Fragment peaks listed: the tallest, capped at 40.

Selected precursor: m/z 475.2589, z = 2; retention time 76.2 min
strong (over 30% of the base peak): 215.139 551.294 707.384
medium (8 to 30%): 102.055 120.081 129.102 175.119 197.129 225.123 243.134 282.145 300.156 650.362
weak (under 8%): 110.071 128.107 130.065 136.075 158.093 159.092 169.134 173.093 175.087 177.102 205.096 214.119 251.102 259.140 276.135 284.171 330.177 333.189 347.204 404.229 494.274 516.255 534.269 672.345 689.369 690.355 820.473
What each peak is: 175.119 [y1]; 347.204 [y3]; 494.274 [y4]; 551.294 [y5]; 650.362 [y6]; 707.384 [y7]; 820.473 [y8]; 243.134 [b2]; 300.156 [b3]; 158.093 [y1-NH3]; 259.140 [y2-NH3]; 330.177 [y3-NH3]; 534.269 [y5-NH3]; 689.369 [y7-H2O]; 690.355 [y7-NH3]; 225.123 [b2-H2O]; 282.145 [b3-H2O]; 102.055 [a1]; 215.139 [a2]; 173.093 [int. AT]; 177.102 [int. GF-CO]; 205.096 [int. GF]; 214.119 [int. GVG]; 276.135 [int. GFA]; 120.081 [imm. F]
Ranking:
1. [Acetyl]-SLGVGFATR - 99%
Modified residues: acetylation on the N-terminus; Molecular formula: C42H68N12O13; Monoisotopic mass: 948.5029 Da; Error: +0.4 ppm; Matched intensity: 82%; Bond coverage: 7 of 8; Protein match: Fatty acid-binding protein, heart (FABP3, P05413); Protein positions: 23-31; Species: Homo sapiens

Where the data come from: The biological source of the sample is Homo sapiens. For digestion, trypsin was used. Fragmentation: HCD.